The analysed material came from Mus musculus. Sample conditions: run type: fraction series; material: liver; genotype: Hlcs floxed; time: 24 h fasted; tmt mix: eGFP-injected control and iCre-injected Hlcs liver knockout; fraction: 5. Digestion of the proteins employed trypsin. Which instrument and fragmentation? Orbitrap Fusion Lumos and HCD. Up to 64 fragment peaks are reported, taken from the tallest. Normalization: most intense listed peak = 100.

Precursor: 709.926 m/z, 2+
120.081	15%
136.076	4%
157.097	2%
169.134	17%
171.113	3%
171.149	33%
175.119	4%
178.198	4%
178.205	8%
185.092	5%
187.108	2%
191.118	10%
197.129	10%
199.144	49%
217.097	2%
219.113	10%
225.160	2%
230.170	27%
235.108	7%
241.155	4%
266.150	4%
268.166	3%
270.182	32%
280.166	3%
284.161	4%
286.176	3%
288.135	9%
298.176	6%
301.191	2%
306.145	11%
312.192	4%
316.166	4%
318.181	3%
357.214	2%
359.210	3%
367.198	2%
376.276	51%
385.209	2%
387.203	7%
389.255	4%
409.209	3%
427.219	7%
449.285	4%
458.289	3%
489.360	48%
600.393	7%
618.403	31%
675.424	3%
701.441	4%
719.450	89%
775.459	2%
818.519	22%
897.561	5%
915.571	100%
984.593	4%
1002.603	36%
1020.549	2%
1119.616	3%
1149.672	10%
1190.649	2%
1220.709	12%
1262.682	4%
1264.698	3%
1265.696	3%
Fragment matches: imm(F) = 120.081; SP-CO internal = 157.097; PV-CO internal = 169.134; VA internal = 171.113; a2 = 171.149; SP internal = 185.092; AF-CO internal = 191.118; PV internal = 197.129; b2 = 199.144; FS-H2O internal = 217.097; AF internal = 219.113; whole tag = 230.170; FS internal = 235.108; SPV-H2O internal = 266.150; b3 = 270.182; PVT-H2O internal = 280.166; SPV internal = 284.161; AFS-H2O internal = 288.135; PVT internal = 298.176; AFS internal = 306.145; VAF internal = 318.181; y1 = 376.276; SPVT internal = 385.209; PVTE internal = 427.219; y6-H2O++ = 449.285; y6++ = 458.289; y2 = 489.360; y3-H2O = 600.393; y3 = 618.403; y4-H2O = 701.441; y4 = 719.450; y5 = 818.519; y6-H2O = 897.561; y6 = 915.571; y7-H2O = 984.593; y7 = 1002.603; y8 = 1149.672; y9 = 1220.709
Ranked matches:
1) VVAFSPVTELK[TMT6plex] | very strong
Modified residues: a TMT 6/10/11-plex tag on K11
Elemental formula: C64[13C]4H112N13[15N]O18
Cleavages seen: 9 of 10
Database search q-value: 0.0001
Neutral mass: 1417.837 Da
Order taken from the database: none